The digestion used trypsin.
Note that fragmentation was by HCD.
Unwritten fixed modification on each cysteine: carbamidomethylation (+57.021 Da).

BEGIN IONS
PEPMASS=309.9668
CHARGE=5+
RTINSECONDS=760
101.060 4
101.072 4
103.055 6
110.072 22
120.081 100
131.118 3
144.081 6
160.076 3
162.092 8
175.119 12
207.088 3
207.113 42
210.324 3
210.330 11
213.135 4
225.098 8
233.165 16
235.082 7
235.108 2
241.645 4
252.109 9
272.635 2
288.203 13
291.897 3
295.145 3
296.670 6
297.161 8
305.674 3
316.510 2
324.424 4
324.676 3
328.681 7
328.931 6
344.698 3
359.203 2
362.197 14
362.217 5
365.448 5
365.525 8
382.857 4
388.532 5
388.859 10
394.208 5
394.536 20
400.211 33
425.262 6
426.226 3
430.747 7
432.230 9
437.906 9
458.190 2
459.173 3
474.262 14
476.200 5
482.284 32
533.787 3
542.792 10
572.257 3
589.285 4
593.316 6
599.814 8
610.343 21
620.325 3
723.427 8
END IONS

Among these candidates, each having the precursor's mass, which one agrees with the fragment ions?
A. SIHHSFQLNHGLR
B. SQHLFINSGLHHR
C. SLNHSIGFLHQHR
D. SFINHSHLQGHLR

SFINHSHLQGHLR, listed as D. For the b and y ions, the match counts are 4 for A, 1 for B, 1 for C and 19 for D.

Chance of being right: 99%
Identified fragments:
120.081 F immonium
207.113 a2
400.211 y10+++
482.284 y4
110.072 H immonium
610.343 y5
474.262 y8++
362.197 y9+++
288.203 y2
175.119 y1
542.792 y9++
252.109 int. NH
437.906 y11+++
225.098 int. HS
599.814 y10++
723.427 y6
297.161 y5-NH3++
430.747 y7++
593.316 y5-NH3
425.262 y3
476.200 int. NHSH
362.217 y6++
213.135 y3++
101.072 Q immonium
241.645 y4++
533.787 y9-H2O++
305.674 y5++
207.088 int. HS-H2O
316.510 y8+++
235.108 b2